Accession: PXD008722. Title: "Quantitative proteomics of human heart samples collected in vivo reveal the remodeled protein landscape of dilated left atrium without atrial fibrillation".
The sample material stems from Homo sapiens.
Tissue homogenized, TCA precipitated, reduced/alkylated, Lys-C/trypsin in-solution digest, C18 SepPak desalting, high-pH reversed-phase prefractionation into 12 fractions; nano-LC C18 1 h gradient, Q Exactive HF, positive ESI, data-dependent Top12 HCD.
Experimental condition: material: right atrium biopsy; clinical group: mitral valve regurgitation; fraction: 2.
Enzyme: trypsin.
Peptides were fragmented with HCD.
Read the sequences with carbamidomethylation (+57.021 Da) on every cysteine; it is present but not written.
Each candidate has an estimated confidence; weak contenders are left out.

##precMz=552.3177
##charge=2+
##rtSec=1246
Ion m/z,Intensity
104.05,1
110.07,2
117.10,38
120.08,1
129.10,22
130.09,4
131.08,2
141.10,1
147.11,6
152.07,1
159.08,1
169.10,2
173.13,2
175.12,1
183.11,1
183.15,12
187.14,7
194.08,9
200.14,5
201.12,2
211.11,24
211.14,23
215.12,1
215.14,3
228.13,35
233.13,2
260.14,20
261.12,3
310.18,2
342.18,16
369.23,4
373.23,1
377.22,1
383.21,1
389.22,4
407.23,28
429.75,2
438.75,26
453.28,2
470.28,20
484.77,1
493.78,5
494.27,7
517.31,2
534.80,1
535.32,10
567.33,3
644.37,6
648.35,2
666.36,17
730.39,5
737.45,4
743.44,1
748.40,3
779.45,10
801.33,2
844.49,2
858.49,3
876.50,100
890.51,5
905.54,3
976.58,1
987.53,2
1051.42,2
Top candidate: VQPLMKPYK
Confidence in the match: very high
Elemental formula: C52H86N12O12S; Calculated monoisotopic mass: 1102.6209 Da; Mass error: -0.0 ppm; Bond coverage: 7 of 8; Species: Homo sapiens; Measured neutral mass: 1102.621 Da; Residues the ladder does not order: V1-Q2
Peak annotations: 876.50 [y7] | 228.13 [b2] | 407.23 [y3] | 438.75 [y7^2+] | 211.11 [b2-17] | 211.14 [PL internal] | 129.10 [y1-18] | 260.14 [MK internal] | 470.28 [PLMK internal] | 666.36 [y5] | 342.18 [PLM internal] | 183.15 [PL-28 internal] | 779.45 [y6] | 535.32 [y4] | 494.27 [y8-17^2+] | 147.11 [y1] | 200.14 [a2] | 730.39 [PLMKPY internal] | 130.09 [y1-17] | 389.22 [b7-17^2+] | 261.12 [PY internal] | 567.33 [PLMKP internal] | 310.18 [y2] | 987.53 [y8-17] | 233.13 [PY-28 internal] | 517.31 [y4-18] | 104.05 [imm. M] | 373.23 [LMK internal]